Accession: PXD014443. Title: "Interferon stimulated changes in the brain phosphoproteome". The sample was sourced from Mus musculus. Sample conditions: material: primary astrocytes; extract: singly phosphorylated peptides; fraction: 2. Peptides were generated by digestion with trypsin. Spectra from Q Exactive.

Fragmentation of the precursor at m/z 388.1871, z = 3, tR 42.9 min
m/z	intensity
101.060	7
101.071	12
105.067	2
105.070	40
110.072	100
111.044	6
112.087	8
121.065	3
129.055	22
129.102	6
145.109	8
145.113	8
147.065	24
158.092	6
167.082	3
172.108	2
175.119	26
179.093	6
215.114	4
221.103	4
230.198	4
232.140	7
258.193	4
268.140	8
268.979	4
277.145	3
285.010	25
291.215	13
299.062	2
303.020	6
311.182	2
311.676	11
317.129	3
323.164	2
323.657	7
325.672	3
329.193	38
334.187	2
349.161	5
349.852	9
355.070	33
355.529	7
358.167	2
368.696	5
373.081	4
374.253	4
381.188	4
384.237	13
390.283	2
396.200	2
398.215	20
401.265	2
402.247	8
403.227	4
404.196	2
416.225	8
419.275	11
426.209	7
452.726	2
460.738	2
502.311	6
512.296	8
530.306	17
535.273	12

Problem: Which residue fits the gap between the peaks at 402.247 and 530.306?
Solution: Peak-to-peak difference 128.059; matches glutamine (Q), residue mass 128.059.

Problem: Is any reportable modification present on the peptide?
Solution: Yes. Modification entry: an iTRAQ 4-plex tag on the N-terminus and phosphorylation on S6.

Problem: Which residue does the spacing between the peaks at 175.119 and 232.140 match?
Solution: The interval measures 57.021 and matches glycine (G), residue mass 57.021.

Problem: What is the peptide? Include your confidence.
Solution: (+144.10)-LGSQHS(+79.97)PGR
Match probability: 99%

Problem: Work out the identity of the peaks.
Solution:
- 101.071: imm Q
- 110.072: imm H
- 112.087: imm R-NH3
- 145.109: whole tag
- 158.092: y(1)-NH3
- 175.119: y(1)
- 215.114: y(2)-NH3
- 230.198: a(1)
- 232.140: y(2)
- 258.193: b(1)
- 268.140: y(5)-H3PO4++
- 311.182: y(3)-H2O
- 317.129: y(5)++
- 325.672: b(5)-NH3++
- 329.193: y(3)
- 334.187: b(5)++
- 355.529: p-H3PO4+++
- 368.696: b(6)-H3PO4++
- 374.253: a(3)
- 384.237: b(3)-H2O
- 398.215: y(4)-H3PO4
- 402.247: b(3)
- 404.196: y(8)-H3PO4++
- 502.311: a(4)
- 512.296: b(4)-H2O
- 530.306: b(4)
- 535.273: y(5)-H3PO4

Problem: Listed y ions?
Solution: y1, y2, y3 and y5.